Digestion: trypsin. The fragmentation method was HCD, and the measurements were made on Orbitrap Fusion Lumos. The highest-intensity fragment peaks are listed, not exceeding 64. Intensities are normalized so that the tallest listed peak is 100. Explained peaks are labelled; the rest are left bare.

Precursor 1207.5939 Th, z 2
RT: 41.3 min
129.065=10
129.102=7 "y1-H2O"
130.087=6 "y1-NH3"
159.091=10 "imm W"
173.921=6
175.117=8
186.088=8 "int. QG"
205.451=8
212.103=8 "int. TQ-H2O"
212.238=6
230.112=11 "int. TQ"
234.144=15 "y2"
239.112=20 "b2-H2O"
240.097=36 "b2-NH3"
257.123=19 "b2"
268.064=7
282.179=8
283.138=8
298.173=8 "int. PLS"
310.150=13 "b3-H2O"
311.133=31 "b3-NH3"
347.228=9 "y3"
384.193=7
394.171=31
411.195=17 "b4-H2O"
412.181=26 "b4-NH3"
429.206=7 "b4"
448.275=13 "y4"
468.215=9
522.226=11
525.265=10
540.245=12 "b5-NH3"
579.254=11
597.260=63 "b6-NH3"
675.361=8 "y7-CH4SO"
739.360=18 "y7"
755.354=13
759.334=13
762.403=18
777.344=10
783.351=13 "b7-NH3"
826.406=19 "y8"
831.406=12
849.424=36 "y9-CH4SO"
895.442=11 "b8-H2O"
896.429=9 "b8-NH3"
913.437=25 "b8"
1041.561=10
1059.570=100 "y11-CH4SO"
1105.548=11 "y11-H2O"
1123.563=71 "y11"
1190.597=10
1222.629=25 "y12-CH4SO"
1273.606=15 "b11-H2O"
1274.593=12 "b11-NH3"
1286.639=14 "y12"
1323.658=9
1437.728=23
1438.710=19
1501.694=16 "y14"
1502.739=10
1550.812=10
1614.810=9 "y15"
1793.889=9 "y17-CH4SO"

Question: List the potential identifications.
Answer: QQATQGWINTYPLSSGM[Oxidation]STISK (0.90)

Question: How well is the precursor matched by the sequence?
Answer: Calculation gives m/z 1207.5865, hence an error of +6.2 ppm.

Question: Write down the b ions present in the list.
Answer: b2, b4 and b8.

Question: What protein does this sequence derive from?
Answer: Phosphatidylinositol 4-kinase alpha (Pi4ka, E9Q3L2), residues 1449 to 1470.

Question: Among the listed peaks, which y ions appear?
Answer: y2, y3, y4, y7, y8, y11, y12, y14 and y15.